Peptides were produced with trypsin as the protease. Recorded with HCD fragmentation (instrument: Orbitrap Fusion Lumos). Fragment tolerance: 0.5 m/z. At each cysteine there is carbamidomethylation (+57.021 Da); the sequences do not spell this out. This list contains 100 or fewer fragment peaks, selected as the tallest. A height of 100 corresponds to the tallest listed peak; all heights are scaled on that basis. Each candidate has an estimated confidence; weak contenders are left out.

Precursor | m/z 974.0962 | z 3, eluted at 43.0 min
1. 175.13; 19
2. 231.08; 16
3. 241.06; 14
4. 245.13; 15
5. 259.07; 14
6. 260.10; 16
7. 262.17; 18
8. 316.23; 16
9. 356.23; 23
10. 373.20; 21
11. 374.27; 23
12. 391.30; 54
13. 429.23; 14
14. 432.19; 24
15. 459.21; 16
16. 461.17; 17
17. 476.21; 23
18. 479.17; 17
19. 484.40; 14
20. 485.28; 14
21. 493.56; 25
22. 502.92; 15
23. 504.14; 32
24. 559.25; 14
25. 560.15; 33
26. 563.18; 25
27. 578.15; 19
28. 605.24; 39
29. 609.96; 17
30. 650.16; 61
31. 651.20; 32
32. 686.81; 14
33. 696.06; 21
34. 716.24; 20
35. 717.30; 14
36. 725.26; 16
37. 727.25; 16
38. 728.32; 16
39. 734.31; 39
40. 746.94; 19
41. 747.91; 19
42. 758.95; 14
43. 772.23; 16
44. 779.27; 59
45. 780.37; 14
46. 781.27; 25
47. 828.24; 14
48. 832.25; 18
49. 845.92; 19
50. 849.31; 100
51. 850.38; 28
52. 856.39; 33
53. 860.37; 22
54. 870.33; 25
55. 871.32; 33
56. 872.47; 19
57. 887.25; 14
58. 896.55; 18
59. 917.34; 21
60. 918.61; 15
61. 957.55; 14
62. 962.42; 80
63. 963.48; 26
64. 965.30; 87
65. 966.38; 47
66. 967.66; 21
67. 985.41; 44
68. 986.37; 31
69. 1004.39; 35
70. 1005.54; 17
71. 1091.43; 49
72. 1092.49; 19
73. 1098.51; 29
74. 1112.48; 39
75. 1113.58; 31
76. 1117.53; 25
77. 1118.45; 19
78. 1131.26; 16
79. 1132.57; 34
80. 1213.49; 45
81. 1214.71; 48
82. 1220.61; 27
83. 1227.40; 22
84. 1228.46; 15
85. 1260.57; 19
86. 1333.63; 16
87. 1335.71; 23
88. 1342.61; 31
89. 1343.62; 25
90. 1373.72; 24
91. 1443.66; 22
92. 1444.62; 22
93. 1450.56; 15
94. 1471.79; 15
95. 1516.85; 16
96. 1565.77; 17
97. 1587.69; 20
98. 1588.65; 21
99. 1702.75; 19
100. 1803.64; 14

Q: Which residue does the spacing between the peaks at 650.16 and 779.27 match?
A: Gap of 129.11 observed, consistent with residue mass 129.04 for glutamate (E).

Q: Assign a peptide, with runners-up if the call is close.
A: TSSRPAM(+15.99)IGSLTDGSTETFWESGDEDK
Chance of being right: 99%

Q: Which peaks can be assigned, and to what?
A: 965.30 (y8), 650.16 (y6), 779.27 (y7), 391.30 (y3), 966.38 (y8 M+1), 1213.49 (y10), 1112.48 (y9), 1004.39 (b10), 651.20 (y6 M+1), 1342.61 (y11), 1113.58 (y9 M+1), 1343.62 (y11 M+1), 1117.53 (b11), 563.18 (y5), 432.19 (b4), 374.27 (b7++ or y3-NH3), 860.37 (b8), 1444.62 (y12 M+1), 1443.66 (y12), 696.06 (b14++), 373.20 (y3-H2O), 1588.65 (y14 M+1), 917.34 (b9), 1587.69 (y14), 1118.45 (b11 M+1), 1702.75 (y15), 262.17 (y2), 1005.54 (b10 M+1), 609.96 (b12++), 459.21 (b9++), 1333.63 (b13), 245.13 (y2-NH3), 502.92 (b10++), 1803.64 (y16), 559.25 (b11++), 686.81 (b14-H2O++), 780.37 (y7 M+1)

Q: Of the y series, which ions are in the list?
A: y2, y3, y5, y6, y7, y8, y9, y10, y11, y12, y14, y15 and y16.

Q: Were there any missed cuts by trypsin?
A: Zero.

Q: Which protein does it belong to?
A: E3 ubiquitin-protein ligase MYCBP2 (MYCBP2, O75592, Homo sapiens), residues 3750 to 3776.

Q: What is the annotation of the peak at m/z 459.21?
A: m/z 459.21 corresponds to b9++, i.e. the first 9 residues (TSSRPAMIG), charge 2+.